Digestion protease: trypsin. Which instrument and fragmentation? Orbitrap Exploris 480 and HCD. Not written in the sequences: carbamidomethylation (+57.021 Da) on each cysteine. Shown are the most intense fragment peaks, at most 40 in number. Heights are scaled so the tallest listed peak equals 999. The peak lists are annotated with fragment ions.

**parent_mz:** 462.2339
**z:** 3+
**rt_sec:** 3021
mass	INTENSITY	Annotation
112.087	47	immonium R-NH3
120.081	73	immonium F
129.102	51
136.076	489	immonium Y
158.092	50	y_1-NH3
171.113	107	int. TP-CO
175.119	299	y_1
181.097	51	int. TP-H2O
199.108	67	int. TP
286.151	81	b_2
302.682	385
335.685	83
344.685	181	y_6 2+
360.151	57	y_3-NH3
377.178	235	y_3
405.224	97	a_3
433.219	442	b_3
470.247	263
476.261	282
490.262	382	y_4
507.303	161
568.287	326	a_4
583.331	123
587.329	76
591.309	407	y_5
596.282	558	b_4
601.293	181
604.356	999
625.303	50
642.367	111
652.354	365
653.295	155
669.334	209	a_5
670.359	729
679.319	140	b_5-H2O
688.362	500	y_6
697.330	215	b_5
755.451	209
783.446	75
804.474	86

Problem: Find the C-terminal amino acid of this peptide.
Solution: The residue is arginine (R).

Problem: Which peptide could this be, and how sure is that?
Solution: REFYTPTLSDR (confidence 99%)
Apparently also in the isolation window: RAGQGLSIPGFRK/3 at m/z 462.94, with b_5 470.247, y_4 507.303, b_6 583.331, y_5 604.356, b_7 670.359, b_8 783.446, y_7 804.474